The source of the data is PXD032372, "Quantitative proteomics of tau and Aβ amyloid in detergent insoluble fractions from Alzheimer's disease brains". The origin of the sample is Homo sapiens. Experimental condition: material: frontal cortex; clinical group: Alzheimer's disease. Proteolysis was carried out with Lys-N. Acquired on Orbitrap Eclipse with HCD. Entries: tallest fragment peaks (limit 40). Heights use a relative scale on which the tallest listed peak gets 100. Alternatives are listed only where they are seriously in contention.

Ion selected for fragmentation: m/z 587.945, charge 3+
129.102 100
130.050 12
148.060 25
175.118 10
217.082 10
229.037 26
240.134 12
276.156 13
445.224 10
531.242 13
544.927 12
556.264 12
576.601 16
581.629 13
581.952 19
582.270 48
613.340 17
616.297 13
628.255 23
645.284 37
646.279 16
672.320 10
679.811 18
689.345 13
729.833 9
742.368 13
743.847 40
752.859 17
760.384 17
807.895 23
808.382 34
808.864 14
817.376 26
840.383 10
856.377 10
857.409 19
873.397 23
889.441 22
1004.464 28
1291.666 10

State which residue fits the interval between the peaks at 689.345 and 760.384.
Observed 71.039, residue mass 71.037, matched to alanine (A).

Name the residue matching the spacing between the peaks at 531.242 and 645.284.
For a gap of 114.042, the match is asparagine (N), with residue mass 114.043.

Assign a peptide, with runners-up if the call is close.
KGSEENLDEAREQKE
Match confidence: almost certain
Other contenders: none

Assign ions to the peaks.
precursor-NH3(3+) 582.270, b13(2+) 743.847, b6 645.284, y8 1004.464, y14(2+) 817.376, y1 148.060, b14(2+) 807.895, b8 873.397, b6-NH3 628.255, y7 889.441, precursor-H2O(3+) 581.952, b12(2+) 679.811, y6 760.384, y14-NH3(2+) 808.864, y2 276.156, y5 689.345, b5 531.242, y10(2+) 616.297, y1-H2O 130.050, b8-NH3 856.377, int. SE 217.082, y7(2+) 445.224, y5-NH3 672.320

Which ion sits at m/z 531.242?
It is b5 at m/z 531.242: the first 5 residues (KGSEE), charge 1+.